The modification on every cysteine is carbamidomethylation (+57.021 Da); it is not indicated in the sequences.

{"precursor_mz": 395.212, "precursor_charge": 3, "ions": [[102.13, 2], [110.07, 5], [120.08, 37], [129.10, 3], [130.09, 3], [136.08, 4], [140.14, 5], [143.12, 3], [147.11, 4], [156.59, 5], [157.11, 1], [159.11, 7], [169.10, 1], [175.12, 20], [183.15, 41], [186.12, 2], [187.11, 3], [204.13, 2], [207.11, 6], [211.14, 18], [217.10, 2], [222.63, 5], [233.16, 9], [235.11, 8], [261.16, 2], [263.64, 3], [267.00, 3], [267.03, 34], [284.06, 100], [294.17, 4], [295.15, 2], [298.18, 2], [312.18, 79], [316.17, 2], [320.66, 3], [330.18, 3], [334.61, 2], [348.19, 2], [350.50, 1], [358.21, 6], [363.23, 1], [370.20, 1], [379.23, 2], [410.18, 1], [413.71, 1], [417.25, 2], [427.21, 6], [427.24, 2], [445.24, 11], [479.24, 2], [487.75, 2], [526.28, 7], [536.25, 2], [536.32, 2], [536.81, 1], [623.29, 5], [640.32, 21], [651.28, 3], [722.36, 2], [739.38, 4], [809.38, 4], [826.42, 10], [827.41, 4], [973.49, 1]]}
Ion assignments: imm(H) (110.07); imm(F) (120.08); y2^2 (156.59); y1-18 (157.11); internal-SV-28 (159.11); internal-SV-18 (169.10); y1 (175.12); a2 (183.15); internal-SV (187.11); internal-FS-28 (207.11); b2 (211.14); internal-FS-18 (217.10); internal-LF-28 (233.16); internal-FS (235.11); internal-LF (261.16); y4^2 (263.64); y2-18 (294.17); y2-17 (295.15); y2 (312.18); y5^2 (320.66); internal-LFS-18 (330.18); internal-LFS (348.19); b3 (358.21); y6^2 (370.20); y7^2 (413.71); a4 (417.25); y3 (427.21); b4 (445.24); y4 (526.28); y5-17 (623.29); y5 (640.32); y6-17 (722.36); y6 (739.38); y7-17 (809.38); y7 (826.42); y8 (973.49)
What it could be:
- PLFSVNVDHR (99%)
Mods: none
Elemental formula: C53H82N16O15
Monoisotopic mass: 1182.6146 Da
Neutral mass: 1182.614 Da
Residues the ladder does not order: P1-L2

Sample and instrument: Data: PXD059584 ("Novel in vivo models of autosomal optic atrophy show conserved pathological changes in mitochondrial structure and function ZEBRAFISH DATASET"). The sample derives from Danio rerio. Recorded for this sample: material: larval heads. Proteins were digested with trypsin. Acquired on Q Exactive. Charge deconvolution was applied to those fragments whose charge was readable.